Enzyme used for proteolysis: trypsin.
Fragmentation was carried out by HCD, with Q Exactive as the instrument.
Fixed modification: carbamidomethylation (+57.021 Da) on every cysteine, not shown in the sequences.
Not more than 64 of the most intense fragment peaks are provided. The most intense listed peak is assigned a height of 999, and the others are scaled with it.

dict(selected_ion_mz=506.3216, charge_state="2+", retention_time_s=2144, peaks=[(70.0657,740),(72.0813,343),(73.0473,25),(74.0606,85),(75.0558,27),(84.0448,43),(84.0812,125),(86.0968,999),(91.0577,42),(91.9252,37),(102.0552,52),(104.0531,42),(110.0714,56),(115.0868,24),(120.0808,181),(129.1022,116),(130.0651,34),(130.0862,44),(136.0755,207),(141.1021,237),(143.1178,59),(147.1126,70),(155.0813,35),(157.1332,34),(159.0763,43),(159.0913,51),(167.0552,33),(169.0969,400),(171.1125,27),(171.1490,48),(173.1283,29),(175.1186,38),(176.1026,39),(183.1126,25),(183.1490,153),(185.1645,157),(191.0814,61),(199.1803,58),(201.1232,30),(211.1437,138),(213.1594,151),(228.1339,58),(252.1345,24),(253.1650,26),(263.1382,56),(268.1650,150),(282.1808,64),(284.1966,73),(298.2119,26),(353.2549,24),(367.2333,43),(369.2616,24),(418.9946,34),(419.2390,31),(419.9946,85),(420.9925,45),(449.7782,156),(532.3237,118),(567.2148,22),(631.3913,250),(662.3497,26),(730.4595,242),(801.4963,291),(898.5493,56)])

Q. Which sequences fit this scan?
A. LPAVVIRPF
Certainty: firm, 99%
Alternatives: none

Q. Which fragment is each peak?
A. 70.0657 immonium P; 72.0813 immonium V; 86.0968 immonium L/I; 120.0808 immonium F; 141.1021 internal PA-CO; 143.1178 internal AV-CO; 169.0969 internal PA; 171.1125 internal AV; 183.1490 a2+; 185.1645 internal VI-CO; 211.1437 b2+; 213.1594 internal VI; 263.1382 y2+; 268.1650 internal PAV; 282.1808 b3+; 367.2333 internal PAVV; 369.2616 internal VIR; 419.2390 y3+; 449.7782 y8++; 532.3237 y4+; 631.3913 y5+; 730.4595 y6+; 801.4963 y7+; 898.5493 y8+

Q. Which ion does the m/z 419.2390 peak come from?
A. The ion y3+ accounts for m/z 419.2390: the last 3 residues (RPF), charge 1+.

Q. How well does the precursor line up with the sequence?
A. Expected m/z 506.3211; deviation +0.9 ppm.

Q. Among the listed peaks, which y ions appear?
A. y2, y3, y4, y5, y6, y7 and y8.